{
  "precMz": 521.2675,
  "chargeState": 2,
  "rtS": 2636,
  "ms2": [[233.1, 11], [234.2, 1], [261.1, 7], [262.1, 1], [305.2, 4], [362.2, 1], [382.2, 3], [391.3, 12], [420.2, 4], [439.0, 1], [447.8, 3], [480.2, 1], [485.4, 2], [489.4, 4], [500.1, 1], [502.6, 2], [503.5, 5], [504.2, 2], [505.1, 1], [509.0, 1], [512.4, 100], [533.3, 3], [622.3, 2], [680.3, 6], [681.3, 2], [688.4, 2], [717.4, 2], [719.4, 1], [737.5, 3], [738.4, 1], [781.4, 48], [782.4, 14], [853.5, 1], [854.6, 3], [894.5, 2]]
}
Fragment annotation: 305.2 y3 +TGK, 420.2 y4 +D, 533.3 y5 +L, 680.3 y6 +M[Oxidation], 781.4 y7 +T, 391.3 y7++, 447.8 y8++ +L, 261.1 b2 +FL, 622.3 b5 +TM[Oxidation]L, 737.5 b6 +D, 382.2 y7-H2O++, 719.4 b6-H2O, 233.1 a2, 512.4 precursor-H2O++, 681.3 y6 isotope, 738.4 b6 isotope, 782.4 y7 isotope
Putative peptide: FLTM[Oxidation]LDTGK (confidence 99%)
Modified residues: oxidation on M4 | Precursor error: -0.8 ppm | Matched intensity: 87% | Bonds covered: 6 of 8 | Neutral mass: 1040.520 Da | Stretches of unproven order: T7-K9

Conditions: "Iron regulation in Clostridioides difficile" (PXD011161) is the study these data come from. The sample was taken from Clostridioides difficile 050-P50-2011. Recorded for this sample: material: cells (cytoplasmic proteome); genotype: wild type; treatment: high iron; dose: 15 µM iron; time: exponential growth phase; medium: Clostridium difficile minimal medium (CDMM). Proteins were digested with trypsin. The mass spectrometer used was LTQ Orbitrap Elite, with CID as the fragmentation method. Fragment tolerance: 0.5 m/z.